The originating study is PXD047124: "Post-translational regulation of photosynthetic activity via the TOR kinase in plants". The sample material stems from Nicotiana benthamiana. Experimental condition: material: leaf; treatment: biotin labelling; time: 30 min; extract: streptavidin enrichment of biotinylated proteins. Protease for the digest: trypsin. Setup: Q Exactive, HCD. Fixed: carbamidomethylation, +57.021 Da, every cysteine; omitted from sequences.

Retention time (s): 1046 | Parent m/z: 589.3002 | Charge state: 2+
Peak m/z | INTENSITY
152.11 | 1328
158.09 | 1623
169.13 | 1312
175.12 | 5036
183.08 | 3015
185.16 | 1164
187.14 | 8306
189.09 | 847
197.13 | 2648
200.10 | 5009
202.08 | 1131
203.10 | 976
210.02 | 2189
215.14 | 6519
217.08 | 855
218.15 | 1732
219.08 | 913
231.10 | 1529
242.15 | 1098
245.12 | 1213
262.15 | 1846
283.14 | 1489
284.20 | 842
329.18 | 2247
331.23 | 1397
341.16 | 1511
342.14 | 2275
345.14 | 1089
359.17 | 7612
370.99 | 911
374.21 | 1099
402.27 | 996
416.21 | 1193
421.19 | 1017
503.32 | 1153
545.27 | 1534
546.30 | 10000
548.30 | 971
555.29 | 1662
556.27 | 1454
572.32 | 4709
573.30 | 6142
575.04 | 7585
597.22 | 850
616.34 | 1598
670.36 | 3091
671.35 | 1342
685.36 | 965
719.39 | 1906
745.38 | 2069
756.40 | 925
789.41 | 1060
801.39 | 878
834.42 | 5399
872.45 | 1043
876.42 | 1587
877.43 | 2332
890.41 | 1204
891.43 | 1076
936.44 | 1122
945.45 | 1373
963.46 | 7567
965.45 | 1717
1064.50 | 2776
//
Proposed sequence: LTEDESTALAK 99%
Modified residues: none; Chemical formula: C49H84N12O21; Calculated mass: 1176.5874 Da; Precursor neutral mass: 1176.586 Da; Order taken from the database: E5-S6, A10-K11
Assigned peaks:
mz,ion
187.14,a2
197.13,b2-18
215.14,b2
218.15,y2
331.23,y3
402.27,y4
503.32,y5
719.39,y7
834.42,y8
945.45,y9-18
963.46,y9
1064.50,y10